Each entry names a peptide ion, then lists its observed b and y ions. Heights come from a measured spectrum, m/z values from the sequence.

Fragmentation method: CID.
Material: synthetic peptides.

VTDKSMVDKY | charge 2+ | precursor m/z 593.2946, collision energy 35
  m/z: 182.081; Int: 39 y1
  m/z: 201.123; Int: 19 b2
  m/z: 266.142; Int: 1 b5++
  m/z: 310.176; Int: 29 y2
  m/z: 316.150; Int: 1 b3
  m/z: 328.160; Int: 1 y5++
  m/z: 331.663; Int: 1 b6++
  m/z: 371.676; Int: 1 y6++
  m/z: 381.197; Int: 1 b7++
  m/z: 425.203; Int: 5 y3
  m/z: 435.723; Int: 1 y7++
  m/z: 444.245; Int: 5 b4
  m/z: 493.237; Int: 44 y8++
  m/z: 502.758; Int: 26 b9++
  m/z: 524.271; Int: 1 y4
  m/z: 531.277; Int: 1 b5
  m/z: 543.760; Int: 1 y9++
  m/z: 655.312; Int: 1 y5
  m/z: 662.318; Int: 1 b6
  m/z: 742.344; Int: 36 y6
  m/z: 761.386; Int: 1 b7
  m/z: 870.439; Int: 1 y7
  m/z: 876.413; Int: 30 b8
  m/z: 985.466; Int: 32 y8
  m/z: 1004.508; Int: 100 b9
  m/z: 1086.514; Int: 1 y9

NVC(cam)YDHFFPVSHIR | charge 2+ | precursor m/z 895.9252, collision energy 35
  m/z: 288.203; Int: 2 y2
  m/z: 374.149; Int: 8 b3
  m/z: 425.262; Int: 5 y3
  m/z: 428.245; Int: 1 y7++
  m/z: 468.687; Int: 1 b7++
  m/z: 512.294; Int: 16 y4
  m/z: 537.213; Int: 2 b4
  m/z: 542.221; Int: 1 b8++
  m/z: 570.309; Int: 12 y9++
  m/z: 611.362; Int: 2 y5
  m/z: 627.823; Int: 2 y10++
  m/z: 640.282; Int: 1 b10++
  m/z: 652.240; Int: 11 b5
  m/z: 683.798; Int: 1 b11++
  m/z: 708.415; Int: 100 y6
  m/z: 709.354; Int: 43 y11++
  m/z: 752.327; Int: 2 b12++
  m/z: 789.298; Int: 71 b6
  m/z: 789.370; Int: 71 y12++
  m/z: 808.869; Int: 2 b13++
  m/z: 838.904; Int: 9 y13++
  m/z: 855.484; Int: 67 y7
  m/z: 936.367; Int: 34 b7
  m/z: 1002.552; Int: 37 y8
  m/z: 1083.435; Int: 49 b8
  m/z: 1139.611; Int: 49 y9
  m/z: 1180.488; Int: 1 b9
  m/z: 1254.638; Int: 15 y10
  m/z: 1279.556; Int: 9 b10
  m/z: 1366.589; Int: 2 b11
  m/z: 1417.701; Int: 9 y11
  m/z: 1503.647; Int: 3 b12
  m/z: 1577.732; Int: 4 y12
  m/z: 1616.731; Int: 7 b13
  m/z: 1676.800; Int: 1 y13

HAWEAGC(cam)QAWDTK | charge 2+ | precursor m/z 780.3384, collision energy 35
  m/z: 248.160; Int: 23 y2
  m/z: 363.187; Int: 10 y3
  m/z: 395.183; Int: 7 b3
  m/z: 406.661; Int: 2 b7++
  m/z: 470.690; Int: 3 b8++
  m/z: 483.211; Int: 3 y8++
  m/z: 506.209; Int: 8 b9++
  m/z: 524.225; Int: 15 b4
  m/z: 549.267; Int: 22 y4
  m/z: 583.251; Int: 1 y10++
  m/z: 595.262; Int: 26 b5
  m/z: 599.248; Int: 2 b10++
  m/z: 620.304; Int: 10 y5
  m/z: 652.284; Int: 15 b6
  m/z: 656.762; Int: 8 b11++
  m/z: 676.290; Int: 10 y11++
  m/z: 707.286; Int: 11 b12++
  m/z: 711.809; Int: 8 y12++
  m/z: 748.362; Int: 62 y6
  m/z: 812.314; Int: 7 b7
  m/z: 908.393; Int: 9 y7
  m/z: 940.373; Int: 7 b8
  m/z: 965.415; Int: 45 y8
  m/z: 1011.410; Int: 25 b9
  m/z: 1036.452; Int: 35 y9
  m/z: 1165.494; Int: 67 y10
  m/z: 1197.489; Int: 22 b10
  m/z: 1312.516; Int: 80 b11
  m/z: 1351.574; Int: 100 y11
  m/z: 1413.564; Int: 13 b12
  m/z: 1422.611; Int: 23 y12

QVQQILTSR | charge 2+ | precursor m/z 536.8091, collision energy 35
  m/z: 175.119; Int: 7 y1
  m/z: 228.134; Int: 9 b2
  m/z: 262.151; Int: 23 y2
  m/z: 295.187; Int: 1 y5++
  m/z: 356.193; Int: 7 b3
  m/z: 359.216; Int: 1 y6++
  m/z: 363.199; Int: 89 y3
  m/z: 423.246; Int: 16 y7++
  m/z: 472.780; Int: 3 y8++
  m/z: 476.283; Int: 100 y4
  m/z: 484.251; Int: 4 b4
  m/z: 589.367; Int: 30 y5
  m/z: 597.336; Int: 9 b5
  m/z: 710.420; Int: 12 b6
  m/z: 717.425; Int: 26 y6
  m/z: 811.467; Int: 4 b7
  m/z: 845.484; Int: 38 y7
  m/z: 898.499; Int: 4 b8
  m/z: 944.552; Int: 1 y8

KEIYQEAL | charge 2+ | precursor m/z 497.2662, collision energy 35
  m/z: 203.139; Int: 11 y2
  m/z: 258.145; Int: 2 b2
  m/z: 267.650; Int: 1 b4++
  m/z: 331.679; Int: 1 b5++
  m/z: 332.182; Int: 12 y3
  m/z: 371.229; Int: 29 b3
  m/z: 396.200; Int: 16 b6++
  m/z: 431.719; Int: 60 b7++
  m/z: 460.240; Int: 19 y4
  m/z: 534.292; Int: 23 b4
  m/z: 623.304; Int: 26 y5
  m/z: 662.351; Int: 31 b5
  m/z: 736.388; Int: 5 y6
  m/z: 791.393; Int: 41 b6
  m/z: 862.430; Int: 100 b7
  m/z: 865.430; Int: 1 y7

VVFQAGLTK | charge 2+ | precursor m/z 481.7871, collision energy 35
  m/z: 147.113; Int: 1 y1
  m/z: 199.144; Int: 24 b2
  m/z: 245.155; Int: 1 y5++
  m/z: 248.160; Int: 2 y2
  m/z: 309.184; Int: 1 y6++
  m/z: 346.213; Int: 3 b3
  m/z: 361.245; Int: 1 y3
  m/z: 382.719; Int: 28 y7++
  m/z: 418.266; Int: 5 y4
  m/z: 432.253; Int: 2 y8++
  m/z: 474.271; Int: 3 b4
  m/z: 489.303; Int: 6 y5
  m/z: 545.308; Int: 3 b5
  m/z: 602.330; Int: 1 b6
  m/z: 617.362; Int: 8 y6
  m/z: 715.414; Int: 3 b7
  m/z: 764.430; Int: 100 y7
  m/z: 816.461; Int: 2 b8
  m/z: 863.499; Int: 3 y8

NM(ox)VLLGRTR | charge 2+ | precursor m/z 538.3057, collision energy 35
  m/z: 175.119; Int: 33 y1
  m/z: 245.148; Int: 8 y4++
  m/z: 262.086; Int: 73 b2
  m/z: 276.167; Int: 28 y2
  m/z: 301.690; Int: 7 y5++
  m/z: 358.232; Int: 10 y6++
  m/z: 361.154; Int: 82 b3
  m/z: 400.726; Int: 8 b7++
  m/z: 407.767; Int: 96 y7++
  m/z: 432.268; Int: 10 y3
  m/z: 451.250; Int: 7 b8++
  m/z: 474.238; Int: 55 b4
  m/z: 481.284; Int: 28 y8++
  m/z: 489.289; Int: 100 y4
  m/z: 587.322; Int: 18 b5
  m/z: 602.373; Int: 51 y5
  m/z: 644.344; Int: 4 b6
  m/z: 715.457; Int: 61 y6
  m/z: 800.445; Int: 27 b7
  m/z: 814.526; Int: 33 y7
  m/z: 901.492; Int: 58 b8
  m/z: 961.561; Int: 1 y8

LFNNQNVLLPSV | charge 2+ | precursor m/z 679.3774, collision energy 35
  m/z: 205.118; Int: 2 y2
  m/z: 261.160; Int: 1 b2
  m/z: 302.171; Int: 73 y3
  m/z: 375.203; Int: 1 b3
  m/z: 415.255; Int: 25 y4
  m/z: 489.246; Int: 1 b4
  m/z: 528.339; Int: 11 y5
  m/z: 617.304; Int: 4 b5
  m/z: 627.408; Int: 4 y6
  m/z: 731.347; Int: 2 b6
  m/z: 741.451; Int: 3 y7
  m/z: 830.416; Int: 11 b7
  m/z: 869.509; Int: 1 y8
  m/z: 943.500; Int: 21 b8
  m/z: 983.552; Int: 1 y9
  m/z: 1056.584; Int: 100 b9
  m/z: 1097.595; Int: 1 y10
  m/z: 1153.636; Int: 1 b10
  m/z: 1240.668; Int: 1 b11

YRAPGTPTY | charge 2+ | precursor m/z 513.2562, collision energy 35
  m/z: 182.081; Int: 11 y1
  m/z: 244.634; Int: 1 b4++
  m/z: 283.129; Int: 2 y2
  m/z: 320.172; Int: 7 b2
  m/z: 323.669; Int: 1 b6++
  m/z: 372.195; Int: 5 b7++
  m/z: 380.182; Int: 76 y3
  m/z: 391.209; Int: 24 b3
  m/z: 422.719; Int: 33 b8++
  m/z: 431.725; Int: 1 y8++
  m/z: 481.229; Int: 2 y4
  m/z: 488.262; Int: 1 b4
  m/z: 538.251; Int: 1 y5
  m/z: 545.283; Int: 3 b5
  m/z: 635.304; Int: 21 y6
  m/z: 646.331; Int: 100 b6
  m/z: 706.341; Int: 10 y7
  m/z: 743.383; Int: 1 b7
  m/z: 844.431; Int: 33 b8
  m/z: 862.442; Int: 1 y8